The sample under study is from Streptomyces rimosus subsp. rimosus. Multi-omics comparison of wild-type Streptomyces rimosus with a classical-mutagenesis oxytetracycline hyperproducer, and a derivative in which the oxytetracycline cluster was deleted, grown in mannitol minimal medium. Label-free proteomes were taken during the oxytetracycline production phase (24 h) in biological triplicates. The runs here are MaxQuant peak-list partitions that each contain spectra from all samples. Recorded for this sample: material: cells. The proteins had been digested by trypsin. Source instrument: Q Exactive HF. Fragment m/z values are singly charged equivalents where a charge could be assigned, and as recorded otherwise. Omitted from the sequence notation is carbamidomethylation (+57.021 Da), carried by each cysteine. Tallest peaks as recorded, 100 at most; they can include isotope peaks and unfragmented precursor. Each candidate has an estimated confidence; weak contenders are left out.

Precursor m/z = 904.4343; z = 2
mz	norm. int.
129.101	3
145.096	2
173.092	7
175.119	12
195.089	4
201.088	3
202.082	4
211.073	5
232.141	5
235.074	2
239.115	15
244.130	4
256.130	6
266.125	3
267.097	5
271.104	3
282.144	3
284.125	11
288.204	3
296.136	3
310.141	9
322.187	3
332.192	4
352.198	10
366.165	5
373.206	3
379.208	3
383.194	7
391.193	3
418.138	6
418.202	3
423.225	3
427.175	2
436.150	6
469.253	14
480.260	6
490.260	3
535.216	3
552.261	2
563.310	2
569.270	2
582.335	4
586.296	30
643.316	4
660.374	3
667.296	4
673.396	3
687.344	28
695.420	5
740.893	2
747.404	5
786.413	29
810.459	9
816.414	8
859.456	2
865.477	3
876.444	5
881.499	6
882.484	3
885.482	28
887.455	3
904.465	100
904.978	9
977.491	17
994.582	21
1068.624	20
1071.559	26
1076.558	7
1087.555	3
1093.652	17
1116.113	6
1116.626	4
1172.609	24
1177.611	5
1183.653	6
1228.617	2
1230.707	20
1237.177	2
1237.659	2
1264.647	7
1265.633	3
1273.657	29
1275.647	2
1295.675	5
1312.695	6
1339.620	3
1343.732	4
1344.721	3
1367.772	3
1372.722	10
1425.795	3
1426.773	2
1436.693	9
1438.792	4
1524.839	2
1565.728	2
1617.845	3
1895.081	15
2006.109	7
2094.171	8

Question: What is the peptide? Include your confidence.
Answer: NSSM[+15.9949]VTTWVVTPAGEGR
Conf.: secure, 99%

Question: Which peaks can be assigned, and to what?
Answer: y1 = 175.119, b2 = 202.082, y2 = 232.141, b3-H2O = 271.104, b4-H2O = 418.138, y4 = 418.202, b4 = 436.150, b5 = 535.216, y6-NH3 = 569.270, y6 = 586.296, y7 = 687.344, y8 = 786.413, y9 = 885.482, y10 = 1071.559, y11 = 1172.609, y12 = 1273.657, y13 = 1372.722

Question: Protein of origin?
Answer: Polyketide cyclase / dehydrase and lipid transport (SRIMR7_07185, A0ABY3YVW3), residues 86 to 102.

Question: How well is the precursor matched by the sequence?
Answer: The m/z calculates to 904.4358, so the error is -1.7 ppm.